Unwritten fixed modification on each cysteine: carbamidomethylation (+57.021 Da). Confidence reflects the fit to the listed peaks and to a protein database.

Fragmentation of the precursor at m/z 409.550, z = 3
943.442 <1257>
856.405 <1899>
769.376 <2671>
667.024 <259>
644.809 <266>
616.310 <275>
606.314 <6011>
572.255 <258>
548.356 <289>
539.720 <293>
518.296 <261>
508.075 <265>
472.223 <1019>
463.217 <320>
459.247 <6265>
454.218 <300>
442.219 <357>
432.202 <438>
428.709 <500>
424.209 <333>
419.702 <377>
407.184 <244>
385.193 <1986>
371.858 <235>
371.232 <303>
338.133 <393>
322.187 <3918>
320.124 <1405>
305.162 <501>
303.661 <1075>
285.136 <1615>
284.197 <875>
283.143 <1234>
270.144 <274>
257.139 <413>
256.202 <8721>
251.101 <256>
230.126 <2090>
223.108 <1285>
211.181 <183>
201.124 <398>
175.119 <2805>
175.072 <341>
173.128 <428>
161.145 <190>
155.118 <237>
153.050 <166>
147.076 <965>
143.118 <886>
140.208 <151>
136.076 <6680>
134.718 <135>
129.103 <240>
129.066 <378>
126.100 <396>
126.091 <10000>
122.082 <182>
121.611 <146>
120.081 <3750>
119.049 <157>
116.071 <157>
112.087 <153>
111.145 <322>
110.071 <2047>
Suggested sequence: (ac)-KLSSYFHFR
P(correct): 75%
Other contenders: K(ac)LSSYFHFR (25%)
These differ only in where the modification sits.
Protein's organism: Homo sapiens; Neutral mass: 1225.628 Da
Fragment matches for the first candidate: 256.202 = a2, 136.076 = imm Y, 459.247 = y3, 606.314 = y4, 322.187 = y2, 120.081 = imm F, 175.119 = y1, 769.376 = y5, 230.126 = y3++, 110.071 = imm H, 385.193 = y5++, 856.405 = y6, 285.136 = FH internal, 320.124 = SSY-H2O internal, 223.108 = SY-CO internal, 943.442 = y7, 303.661 = y4++, 472.223 = y7++, 147.076 = SS-CO internal, 143.118 = a1, 284.197 = b2, 305.162 = y2-NH3, 428.709 = y6++, 432.202 = FHF internal, 173.128 = LS-CO internal, 257.139 = FH-CO internal, 201.124 = LS internal, 338.133 = SSY internal, 419.702 = y6-H2O++, 442.219 = y3-NH3, 175.072 = SS internal, 463.217 = y7-H2O++, 371.232 = b3, 251.101 = SY internal, 112.087 = imm R-NH3

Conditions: The sample analysed here came from Homo sapiens. Cleaved with trypsin. Fragmentation was done with HCD.